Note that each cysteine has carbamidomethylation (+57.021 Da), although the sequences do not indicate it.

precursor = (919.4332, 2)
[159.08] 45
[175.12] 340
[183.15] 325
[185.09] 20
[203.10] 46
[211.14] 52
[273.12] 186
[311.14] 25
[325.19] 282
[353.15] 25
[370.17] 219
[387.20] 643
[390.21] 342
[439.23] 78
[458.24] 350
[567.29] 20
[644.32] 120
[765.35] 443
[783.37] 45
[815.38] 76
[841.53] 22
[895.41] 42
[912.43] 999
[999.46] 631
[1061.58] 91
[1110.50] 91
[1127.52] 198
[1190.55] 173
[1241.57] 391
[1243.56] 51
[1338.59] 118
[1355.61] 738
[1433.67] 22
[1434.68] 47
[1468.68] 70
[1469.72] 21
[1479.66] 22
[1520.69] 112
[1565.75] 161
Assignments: 175.12 = y1 | 387.20 = y3 | 458.24 = y4 | 644.32 = y5 | 815.38 = y7 | 912.43 = y8 | 999.46 = y9 | 1127.52 = y10 | 1241.57 = y11 | 1355.61 = y12 | 1468.68 = y13 | 1565.75 = y14 | 159.08 = b2 | 273.12 = b3 | 370.17 = b4 | 1110.50 = y10-17 | 1338.59 = y12-17 | 353.15 = b4-17 | 1433.67 = b14-18 | 183.15 = internal PI-28 | 185.09 = internal SP | 211.14 = internal PI | 325.19 = internal NPI | 439.23 = internal NPIN | 567.29 = internal PINNQ
Leading candidate: SANPINNQSPGNWAPDR (99%)
Calculated mass: 1836.8503 Da
Precursor mass error: +0.8 ppm
Cleavages seen: 13 of 16
Termini: one end was not made by the enzyme

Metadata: Enzymatic digestion was performed using trypsin. Instrument for these spectra: Q Exactive.